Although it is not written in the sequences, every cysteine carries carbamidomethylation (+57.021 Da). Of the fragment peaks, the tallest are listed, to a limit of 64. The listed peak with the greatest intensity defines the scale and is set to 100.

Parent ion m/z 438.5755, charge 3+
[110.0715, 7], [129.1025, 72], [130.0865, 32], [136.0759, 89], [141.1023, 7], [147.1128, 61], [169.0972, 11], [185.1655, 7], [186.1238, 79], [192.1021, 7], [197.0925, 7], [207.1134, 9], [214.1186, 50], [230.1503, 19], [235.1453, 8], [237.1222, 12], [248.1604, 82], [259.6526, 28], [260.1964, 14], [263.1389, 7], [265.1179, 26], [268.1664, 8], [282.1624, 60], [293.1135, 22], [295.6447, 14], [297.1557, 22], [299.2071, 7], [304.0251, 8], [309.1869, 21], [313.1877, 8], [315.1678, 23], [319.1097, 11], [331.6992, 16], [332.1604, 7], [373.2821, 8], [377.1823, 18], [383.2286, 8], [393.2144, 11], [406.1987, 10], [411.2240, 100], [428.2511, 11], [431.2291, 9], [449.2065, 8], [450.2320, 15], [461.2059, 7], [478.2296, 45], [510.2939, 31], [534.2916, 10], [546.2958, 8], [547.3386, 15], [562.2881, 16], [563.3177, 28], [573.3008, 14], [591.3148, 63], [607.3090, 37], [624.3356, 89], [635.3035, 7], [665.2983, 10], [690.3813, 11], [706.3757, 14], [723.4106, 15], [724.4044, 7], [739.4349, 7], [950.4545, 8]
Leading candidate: GKEYLVNVYTK - very high
Modified residues: none
Error: +1.5 ppm
Explained peaks:
  129.1025 y1-H2O
  130.0865 y1-NH3
  136.0759 immonium Y
  147.1128 y1
  169.0972 b2-NH3
  186.1238 b2
  214.1186 internal VN
  230.1503 y2-H2O
  235.1453 internal VY-CO
  237.1222 internal YT-CO
  248.1604 y2
  263.1389 internal VY
  265.1179 internal YT
  293.1135 internal EY
  297.1557 b3-H2O
  313.1877 internal VNV
  315.1678 b3
  377.1823 internal NVY
  393.2144 y3-H2O
  406.1987 internal EYL
  411.2240 y3
  450.2320 a4
  461.2059 b4-NH3
  478.2296 b4
  510.2939 y4
  534.2916 internal KEYL
  563.3177 a5
  573.3008 b5-H2O
  591.3148 b5
  607.3090 y5-NH3
  624.3356 y5
  690.3813 b6
  706.3757 y6-NH3
  723.4106 y6

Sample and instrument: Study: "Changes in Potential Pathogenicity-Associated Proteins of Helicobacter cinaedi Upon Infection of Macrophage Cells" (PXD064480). Sample from Helicobacter cinaedi CCUG 18818 = ATCC BAA-847. Experimental condition: strain: ATCC BAA-847. Digestion protease: trypsin. Measured on Q Exactive HF.